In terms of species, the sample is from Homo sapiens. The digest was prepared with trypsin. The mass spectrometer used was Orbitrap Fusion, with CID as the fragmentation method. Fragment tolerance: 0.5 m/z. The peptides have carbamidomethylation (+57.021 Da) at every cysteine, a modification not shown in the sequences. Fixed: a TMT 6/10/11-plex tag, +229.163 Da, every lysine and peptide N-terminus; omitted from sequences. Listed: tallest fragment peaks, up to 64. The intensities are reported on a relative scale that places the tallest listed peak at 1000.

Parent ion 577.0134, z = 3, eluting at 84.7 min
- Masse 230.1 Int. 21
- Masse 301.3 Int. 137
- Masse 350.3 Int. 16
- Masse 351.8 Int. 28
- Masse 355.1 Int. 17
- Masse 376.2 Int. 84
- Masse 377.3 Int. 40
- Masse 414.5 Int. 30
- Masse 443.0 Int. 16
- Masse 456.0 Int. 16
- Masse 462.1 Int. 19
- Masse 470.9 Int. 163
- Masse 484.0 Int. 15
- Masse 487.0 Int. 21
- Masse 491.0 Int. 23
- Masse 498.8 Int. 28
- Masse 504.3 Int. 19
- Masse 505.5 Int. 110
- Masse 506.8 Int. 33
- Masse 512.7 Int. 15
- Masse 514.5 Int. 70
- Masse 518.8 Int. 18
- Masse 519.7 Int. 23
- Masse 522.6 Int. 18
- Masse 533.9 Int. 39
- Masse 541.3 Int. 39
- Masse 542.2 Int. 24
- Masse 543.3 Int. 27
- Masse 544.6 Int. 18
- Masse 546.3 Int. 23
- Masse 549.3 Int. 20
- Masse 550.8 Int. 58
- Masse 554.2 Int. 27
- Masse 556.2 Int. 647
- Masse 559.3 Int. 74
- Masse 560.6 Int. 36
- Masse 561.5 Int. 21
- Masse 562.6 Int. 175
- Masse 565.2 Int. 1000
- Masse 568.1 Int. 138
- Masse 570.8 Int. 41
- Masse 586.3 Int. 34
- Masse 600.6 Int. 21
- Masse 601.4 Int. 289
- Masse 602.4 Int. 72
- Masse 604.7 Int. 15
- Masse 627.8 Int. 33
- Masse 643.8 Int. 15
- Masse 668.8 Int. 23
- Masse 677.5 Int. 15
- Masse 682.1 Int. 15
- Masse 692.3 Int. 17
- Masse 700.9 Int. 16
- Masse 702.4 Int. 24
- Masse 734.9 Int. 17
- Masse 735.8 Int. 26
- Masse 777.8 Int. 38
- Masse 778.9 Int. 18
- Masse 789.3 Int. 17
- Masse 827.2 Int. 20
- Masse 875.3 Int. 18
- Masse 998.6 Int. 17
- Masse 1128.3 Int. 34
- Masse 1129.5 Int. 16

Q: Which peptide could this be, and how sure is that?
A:
1. VAADLQLSTPQK	99%

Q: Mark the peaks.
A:
376.2	y1
601.4	y3
702.4	y4
351.8	y4^2
586.3	b4
470.9	b7^2
514.5	b8^2
565.2	b9^2
568.1	b4-18
505.5	b8-18^2
556.2	b9-18^2
301.3	y3^2 or a1
602.4	y3+i